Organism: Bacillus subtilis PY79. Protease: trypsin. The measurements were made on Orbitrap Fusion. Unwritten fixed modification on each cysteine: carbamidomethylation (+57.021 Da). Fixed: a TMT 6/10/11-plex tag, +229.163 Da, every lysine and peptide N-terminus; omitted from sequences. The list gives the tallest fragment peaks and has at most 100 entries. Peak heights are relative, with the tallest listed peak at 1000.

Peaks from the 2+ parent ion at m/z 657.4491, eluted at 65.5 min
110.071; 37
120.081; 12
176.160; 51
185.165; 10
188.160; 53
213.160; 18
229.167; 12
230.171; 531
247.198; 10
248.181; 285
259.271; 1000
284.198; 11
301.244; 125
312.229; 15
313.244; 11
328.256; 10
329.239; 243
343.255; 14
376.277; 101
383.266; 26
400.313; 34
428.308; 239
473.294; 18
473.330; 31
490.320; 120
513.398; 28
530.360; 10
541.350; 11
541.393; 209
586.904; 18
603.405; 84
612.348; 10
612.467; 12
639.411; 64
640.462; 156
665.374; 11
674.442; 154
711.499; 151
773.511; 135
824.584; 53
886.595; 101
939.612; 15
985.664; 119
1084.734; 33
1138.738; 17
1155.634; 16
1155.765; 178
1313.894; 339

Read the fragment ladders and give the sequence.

At charge 2+, a precursor m/z of 657.4491 gives a neutral mass of 1312.884 Da.

y series from the C-terminal end, starting value H2O + H+ (19.018):
y1 376.277: +357.259 = K(+229.16)
y2 490.320: +114.043 = N
y3 603.405: +113.085 = L/I
y4 674.442: +71.037 = A
y5 773.511: +99.069 = V
y6 886.595: +113.084 = L/I
y7 985.664: +99.069 = V
Remaining mass between the last y ion and MH+: 328.23 = V with the terminal +229.16

b ions: N-terminus first, starting mass one proton (1.007):
b1 329.239: +328.232 = V with the terminal +229.16
b2 428.308: +99.069 = V
b3 541.393: +113.085 = L/I
b4 640.462: +99.069 = V
b5 711.499: +71.037 = A
b6 824.584: +113.085 = L/I
Remainder from the last b ion to MH+ minus water: 471.30 = possibly K(+229.16) + N (order not shown)

It matches VVIVAINK, which is 1312.885 Da by calculation. Telling L from I takes more than these masses.

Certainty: confident
Peak annotations:
mz,ion
185.165,VI-CO internal
213.160,VI internal
230.171,whole tag
284.198,IVA internal
301.244,a1
312.229,VIV internal
329.239,b1
376.277,y1
383.266,VIVA internal
400.313,a2
428.308,b2
473.294,y2-NH3
490.320,y2
513.398,a3
541.393,b3
603.405,y3
612.467,a4
640.462,b4
674.442,y4
711.499,b5
773.511,y5
824.584,b6
886.595,y6
985.664,y7
1313.894,p